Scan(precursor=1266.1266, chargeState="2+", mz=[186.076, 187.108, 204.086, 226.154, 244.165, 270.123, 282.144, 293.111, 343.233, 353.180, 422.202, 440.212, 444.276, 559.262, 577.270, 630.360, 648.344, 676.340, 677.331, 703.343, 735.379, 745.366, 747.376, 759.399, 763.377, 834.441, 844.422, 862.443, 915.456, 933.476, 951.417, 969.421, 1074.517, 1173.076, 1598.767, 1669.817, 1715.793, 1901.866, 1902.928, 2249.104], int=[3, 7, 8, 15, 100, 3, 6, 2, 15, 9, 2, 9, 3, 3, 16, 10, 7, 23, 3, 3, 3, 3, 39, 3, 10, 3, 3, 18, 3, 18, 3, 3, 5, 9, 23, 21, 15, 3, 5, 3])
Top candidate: SVPPSASHVAPTETFTYEWTVPK - very likely
PTMs: none; Formula: C117H171N27O36; Calculated monoisotopic mass: 2530.2380 Da; Mass error: +0.3 ppm; Bonds covered: 9 of 22; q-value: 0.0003; Protein: Ceruloplasmin (CP, P00450); Species: Homo sapiens; Order not shown by the fragments: S1-V2, P3-H8, P11-Y17, P22-K23
Peak identities: 244.17 is y2; 343.23 is y3; 444.28 is y4; 630.36 is y5; 759.40 is y6; 1598.77 is y13; 1669.82 is y14; 1173.08 is y21(2+); 187.11 is b2; 763.38 is b8; 862.44 is b9; 933.48 is b10; 1901.87 is b18; 226.15 is y2-H2O; 745.37 is b8-H2O; 844.42 is b9-H2O; 915.46 is b10-H2O; 735.38 is a8; 834.44 is a9; 282.14 is PPS internal; 293.11 is YE internal; 353.18 is PPSA internal; 440.21 is PPSAS internal; 577.27 is PPSASH internal

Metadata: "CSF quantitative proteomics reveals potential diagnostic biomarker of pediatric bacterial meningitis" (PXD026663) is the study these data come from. Origin (species): Homo sapiens. Conditions of this sample: material: cerebrospinal fluid. Proteolysis was carried out with trypsin. Mass spectrometer used: Q Exactive. Processing: isotope clusters collapsed and converted to charge 1; other peaks left as measured.